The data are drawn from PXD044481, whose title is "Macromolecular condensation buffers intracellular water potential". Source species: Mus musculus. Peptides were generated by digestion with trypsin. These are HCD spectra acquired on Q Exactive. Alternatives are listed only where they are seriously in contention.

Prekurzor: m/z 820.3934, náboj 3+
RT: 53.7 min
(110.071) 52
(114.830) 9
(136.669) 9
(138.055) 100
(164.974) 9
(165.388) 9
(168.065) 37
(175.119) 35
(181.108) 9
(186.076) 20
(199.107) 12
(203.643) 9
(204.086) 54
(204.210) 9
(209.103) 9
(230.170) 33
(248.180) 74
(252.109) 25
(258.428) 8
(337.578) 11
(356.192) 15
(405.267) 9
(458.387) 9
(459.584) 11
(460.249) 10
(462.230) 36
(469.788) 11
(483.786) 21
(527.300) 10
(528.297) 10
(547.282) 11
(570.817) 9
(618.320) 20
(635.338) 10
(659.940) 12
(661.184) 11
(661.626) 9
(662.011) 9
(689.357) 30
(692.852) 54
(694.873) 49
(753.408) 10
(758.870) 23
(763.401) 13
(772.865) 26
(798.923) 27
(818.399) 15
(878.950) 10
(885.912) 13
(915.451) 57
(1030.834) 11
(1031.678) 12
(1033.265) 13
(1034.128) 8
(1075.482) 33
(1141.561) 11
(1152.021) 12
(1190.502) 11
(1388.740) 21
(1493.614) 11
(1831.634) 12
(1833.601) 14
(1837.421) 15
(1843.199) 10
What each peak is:
| m/z | ion |
|---|---|
| 175.119 | y(1) +R |
| 460.249 | y(4) +SPT |
| 547.282 | y(5) +S |
| 618.320 | y(6) +A |
| 689.357 | y(7) +A |
| 818.399 | y(8) +E |
| 915.451 | y(9) +P |
| 1075.482 | y(10) +C[Carbamidomethyl] |
| 1190.502 | y(11) +D |
| 1493.614 | y(14) +SSE |
| 483.786 | b(4) 2+ |
| 527.300 | b(5) 2+ +S |
| 570.817 | b(6) 2+ +S |
| 635.338 | b(7) 2+ +E |
| 692.852 | b(8) 2+ +D |
| 772.865 | b(9) 2+ +C[Carbamidomethyl] |
| 885.912 | b(11) 2+ +PE |
| 356.192 | y(3)-NH3 |
| 230.170 | cleaved tag |
Assignment: [TMT6plex]-K[TMT6plex]SYESSEDC[Carbamidomethyl]PEAASSPTR
Match confidence: 99%
Modified residues: a TMT 6/10/11-plex tag on the N-terminus, a TMT 6/10/11-plex tag on K1 and carbamidomethylation on C9
Elemental formula: C96[13C]8H165N25[15N]2O39S
Theoretical neutral mass: 2458.1688 Da
Precursor error: -4.2 ppm
Matched intensity: 33%
Cleavages seen: 12 of 17
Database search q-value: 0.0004
Taxon: Mus musculus
Order not shown by the fragments: K1-E4, S15-T17